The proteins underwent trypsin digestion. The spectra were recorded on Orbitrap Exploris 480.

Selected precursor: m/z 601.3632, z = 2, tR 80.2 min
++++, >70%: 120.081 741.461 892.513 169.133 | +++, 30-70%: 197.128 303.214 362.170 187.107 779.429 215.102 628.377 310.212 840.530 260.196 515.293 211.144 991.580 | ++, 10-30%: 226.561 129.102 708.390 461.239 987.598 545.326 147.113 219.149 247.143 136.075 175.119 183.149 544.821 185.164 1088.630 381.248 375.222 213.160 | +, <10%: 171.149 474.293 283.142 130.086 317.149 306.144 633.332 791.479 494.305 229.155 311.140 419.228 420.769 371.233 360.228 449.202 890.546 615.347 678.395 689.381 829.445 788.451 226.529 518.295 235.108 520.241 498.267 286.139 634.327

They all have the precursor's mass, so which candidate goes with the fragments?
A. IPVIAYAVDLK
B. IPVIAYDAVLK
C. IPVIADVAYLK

(A)

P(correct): 99%
Explained peaks: 147.113 (y1), 260.196 (y2), 375.222 (y3), 474.293 (y4), 545.326 (y5), 708.390 (y6), 779.429 (y7), 892.513 (y8), 991.580 (y9), 1088.630 (y10), 544.821 (y10^2+), 211.144 (b2), 310.212 (b3), 129.102 (y1-H2O), 130.086 (y1-NH3), 183.149 (a2), 286.139 (internal-AVD), 306.144 (internal-AYA), 381.248 (internal-PVIA), 419.228 (internal-IAYA), 449.202 (internal-YAVD), 615.347 (internal-PVIAYA), 136.075 (immonium Y)